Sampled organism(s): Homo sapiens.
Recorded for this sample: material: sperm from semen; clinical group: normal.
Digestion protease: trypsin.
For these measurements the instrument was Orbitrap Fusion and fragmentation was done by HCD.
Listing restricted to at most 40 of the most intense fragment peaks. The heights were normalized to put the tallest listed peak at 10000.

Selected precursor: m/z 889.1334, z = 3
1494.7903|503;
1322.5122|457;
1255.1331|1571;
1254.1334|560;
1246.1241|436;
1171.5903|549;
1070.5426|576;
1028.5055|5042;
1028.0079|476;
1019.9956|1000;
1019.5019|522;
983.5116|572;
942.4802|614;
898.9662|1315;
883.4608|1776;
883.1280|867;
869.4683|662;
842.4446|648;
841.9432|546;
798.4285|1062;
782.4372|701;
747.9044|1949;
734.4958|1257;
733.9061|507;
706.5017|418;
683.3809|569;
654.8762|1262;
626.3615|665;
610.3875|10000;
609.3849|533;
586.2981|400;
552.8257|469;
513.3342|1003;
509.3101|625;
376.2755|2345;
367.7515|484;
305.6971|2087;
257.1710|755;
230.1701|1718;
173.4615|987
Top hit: [TMT6plex]-FK[TMT6plex]PGESFGGETSNSGDPHK[TMT6plex]
Chance of being right: 99%
Formula: C109[13C]12H184N27[15N]3O37; Monoisotopic mass: 2664.3752 Da; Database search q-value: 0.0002; Source protein: A-kinase anchor protein 3 (AKAP3, O75969); Position in protein: 61-79; Species: Homo sapiens; Measured neutral mass: 2664.378 Da; Order not shown by the fragments: F1-K2, P3-E5, G15-D16
Peak assignments:
230.1701	cleaved tag
257.1710	y2(2+)
305.6971	y3(2+)
367.7515	b2(2+)
376.2755	y1
509.3101	b5(2+)
513.3342	y2
552.8257	b6(2+)
586.2981	y9(2+)
610.3875	y3
626.3615	b7(2+)
654.8762	b8(2+)
683.3809	b9(2+)
706.5017	a2
734.4958	b2
747.9044	b10(2+)
782.4372	y5
798.4285	b11(2+)
841.9432	b12(2+)
842.4446	b12(2+)+i
869.4683	y6
883.1280	precursor-H2O(3+)
883.4608	precursor-NH3(3+)
898.9662	b13(2+)
942.4802	b14(2+)
983.5116	y7
1019.5019	b16-H2O(2+)
1019.9956	b16-NH3(2+)
1028.5055	b16(2+)
1070.5426	y8
1171.5903	y9
1494.7903	b10